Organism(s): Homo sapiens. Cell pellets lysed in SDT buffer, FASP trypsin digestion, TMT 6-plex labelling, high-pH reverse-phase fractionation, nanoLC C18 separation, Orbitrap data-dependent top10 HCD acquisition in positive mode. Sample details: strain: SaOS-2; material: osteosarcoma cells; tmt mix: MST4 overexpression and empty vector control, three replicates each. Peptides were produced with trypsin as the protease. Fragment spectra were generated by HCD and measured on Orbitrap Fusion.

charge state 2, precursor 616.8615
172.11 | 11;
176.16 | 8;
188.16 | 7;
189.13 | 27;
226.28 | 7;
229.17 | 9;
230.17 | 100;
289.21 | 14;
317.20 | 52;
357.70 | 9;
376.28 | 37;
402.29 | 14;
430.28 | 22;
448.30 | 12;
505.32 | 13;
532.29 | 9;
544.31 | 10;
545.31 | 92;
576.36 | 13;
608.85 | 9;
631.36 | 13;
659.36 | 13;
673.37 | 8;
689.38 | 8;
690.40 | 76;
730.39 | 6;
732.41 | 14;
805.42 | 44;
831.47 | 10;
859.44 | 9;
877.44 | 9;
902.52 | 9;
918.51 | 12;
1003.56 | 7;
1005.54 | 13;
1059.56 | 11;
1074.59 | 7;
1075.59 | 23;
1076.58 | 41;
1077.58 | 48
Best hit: (tmt)-STNVTVAAAR(me) [90%]
Modifications: a TMT 6/10/11-plex tag on the N-terminus and methylation on R10
Precursor mass error: -0.2 ppm
Cleavages seen: 7 of 9
Protein match: DBIRD complex subunit ZNF326 (ZNF326, Q5BKZ1)
Residues: 226-235
Taxon: Homo sapiens
Observed mass: 1231.708 Da
Assigned peaks: 172.11 [y1-NH3], 189.13 [y1], 230.17 [cleaved tag], 289.21 [a1], 317.20 [b1], 532.29 [b3], 631.36 [b4], 732.41 [b5], 831.47 [b6], 902.52 [b7]